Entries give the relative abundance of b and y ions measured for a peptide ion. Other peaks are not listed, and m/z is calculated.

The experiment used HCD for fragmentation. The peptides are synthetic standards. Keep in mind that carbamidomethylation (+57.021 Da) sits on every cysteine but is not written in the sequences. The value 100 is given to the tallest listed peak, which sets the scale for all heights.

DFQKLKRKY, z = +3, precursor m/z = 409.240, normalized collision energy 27
• 182.081	10 [y1]
• 233.642	1 [y3^2+]
• 263.103	11 [b2]
• 297.690	4 [y4^2+]
• 310.176	3 [y2]
• 354.232	11 [y5^2+]
• 391.161	2 [b3]
• 418.279	45 [y6^2+]
• 458.772	3 [b7^2+]
• 466.277	7 [y3]
• 482.309	100 [y7^2+]
• 519.256	1 [b4]
• 522.819	15 [b8^2+]
• 555.843	39 [y8^2+]
• 594.372	10 [y4]
• 632.340	1 [b5]
• 707.456	9 [y5]
• 835.551	2 [y6]

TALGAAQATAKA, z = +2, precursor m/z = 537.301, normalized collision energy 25
• 173.092	57 [b2]
• 218.150	7 [y2]
• 286.176	22 [b3]
• 289.187	5 [y3]
• 343.198	8 [b4]
• 390.235	7 [y4]
• 394.717	1 [y9^2+]
• 414.235	8 [b5]
• 451.259	70 [y10^2+]
• 461.272	7 [y5]
• 485.272	3 [b6]
• 486.777	4 [y11^2+]
• 492.777	7 [b11^2+]
• 589.330	12 [y6]
• 613.330	4 [b7]
• 660.367	32 [y7]
• 684.367	5 [b8]
• 731.405	20 [y8]
• 785.415	3 [b9]
• 788.426	100 [y9]
• 856.452	5 [b10]
• 901.510	56 [y10]
• 972.547	3 [y11]

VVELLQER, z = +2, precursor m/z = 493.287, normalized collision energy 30
• 175.119	13 [y1]
• 199.144	33 [b2]
• 304.162	4 [y2]
• 328.187	14 [b3]
• 329.698	2 [y5^2+]
• 432.220	14 [y3]
• 441.271	2 [b4]
• 443.753	3 [y7^2+]
• 545.304	24 [y4]
• 658.388	30 [y5]
• 787.431	100 [y6]
• 886.499	14 [y7]

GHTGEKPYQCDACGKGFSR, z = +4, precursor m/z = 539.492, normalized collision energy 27
• 175.119	1 [y1]
• 195.088	39 [b2]
• 262.151	2 [y2]
• 296.135	9 [b3]
• 297.672	1 [y5^2+]
• 326.182	2 [y6^2+]
• 354.177	1 [b7^2+]
• 406.198	3 [y7^2+]
• 409.219	1 [y3]
• 435.709	2 [b8^2+]
• 441.716	17 [y8^2+]
• 466.241	19 [y4]
• 482.199	2 [b5]
• 499.230	3 [y9^2+]
• 499.738	2 [b9^2+]
• 515.891	13 [y13^3+]
• 558.589	5 [y14^3+]
• 579.245	10 [y10^2+]
• 579.753	4 [b10^2+]
• 594.336	2 [y5]
• 601.603	1 [y15^3+]
• 610.294	2 [b6]
• 620.610	27 [y16^3+]
• 637.267	7 [b11^2+]
• 643.274	7 [y11^2+]
• 651.357	6 [y6]
• 654.293	100 [y17^3+]
• 672.786	2 [b12^2+]
• 724.806	5 [y12^2+]
• 752.801	1 [b13^2+]
• 773.332	26 [y13^2+]
• 781.312	2 [b14^2+]
• 811.388	3 [y7]
• 837.380	2 [y14^2+]
• 882.425	1 [y8]
• 1157.483	1 [y10]

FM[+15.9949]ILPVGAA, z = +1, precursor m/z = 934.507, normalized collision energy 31
• 218.114	3 [y3]
• 295.111	91 [b2]
• 317.182	4 [y4]
• 408.195	100 [b3]
• 414.235	80 [y5]
• 521.279	13 [b4]
• 527.319	10 [y6]
• 845.459	3 [b8]

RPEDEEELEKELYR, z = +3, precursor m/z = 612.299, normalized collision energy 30
• 175.119	45 [y1]
• 254.161	11 [b2]
• 338.182	19 [y2]
• 354.706	35 [y5^2+]
• 419.227	21 [y6^2+]
• 443.183	13 [b7^2+]
• 451.266	44 [y3]
• 475.769	33 [y7^2+]
• 498.231	32 [b4]
• 540.290	24 [y8^2+]
• 580.309	100 [y4]
• 604.812	13 [y9^2+]
• 627.273	31 [b5]
• 628.294	16 [b10^2+]
• 692.815	14 [b11^2+]
• 708.404	87 [y5]
• 756.316	58 [b6]
• 837.446	67 [y6]
• 839.894	16 [y13^2+]
• 885.358	99 [b7]
• 950.531	22 [y7]
• 998.443	39 [b8]
• 1079.573	9 [y8]
• 1127.485	48 [b9]